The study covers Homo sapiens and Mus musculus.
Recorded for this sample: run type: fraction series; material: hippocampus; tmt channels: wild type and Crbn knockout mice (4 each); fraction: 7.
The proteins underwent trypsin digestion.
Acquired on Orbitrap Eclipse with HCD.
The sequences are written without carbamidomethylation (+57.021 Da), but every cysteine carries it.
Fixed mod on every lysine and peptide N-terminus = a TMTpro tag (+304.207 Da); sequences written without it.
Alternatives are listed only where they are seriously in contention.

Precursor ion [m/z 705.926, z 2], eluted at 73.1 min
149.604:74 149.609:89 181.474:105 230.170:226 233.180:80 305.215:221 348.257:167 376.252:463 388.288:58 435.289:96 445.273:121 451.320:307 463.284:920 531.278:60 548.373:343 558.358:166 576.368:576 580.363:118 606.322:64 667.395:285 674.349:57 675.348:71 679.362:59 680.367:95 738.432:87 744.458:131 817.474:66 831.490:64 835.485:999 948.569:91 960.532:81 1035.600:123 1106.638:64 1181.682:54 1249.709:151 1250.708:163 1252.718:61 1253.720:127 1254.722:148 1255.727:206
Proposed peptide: ASLPASEK (secure)
Modified residues: only the fixed ones; Molecular formula: C50[13C]14H109N11[15N]4O19; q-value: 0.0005; Source protein: G protein-regulated inducer of neurite outgrowth 1 (Gprin1, Q3UNH4); Location: 467-474; Organism: Mus musculus; Measured neutral mass: 1409.837 Da
Fragment ions:
intact tag: 305.215
a1: 348.257
b1: 376.252
a2: 435.289
b2-H2O: 445.273
y1: 451.320
b2: 463.284
a3: 548.373
b3-H2O: 558.358
b3: 576.368
y2: 580.363
y3: 667.395
y4: 738.432
b5: 744.458
y5-H2O: 817.474
b6: 831.490
y5: 835.485
y6: 948.569
b7: 960.532
y7: 1035.600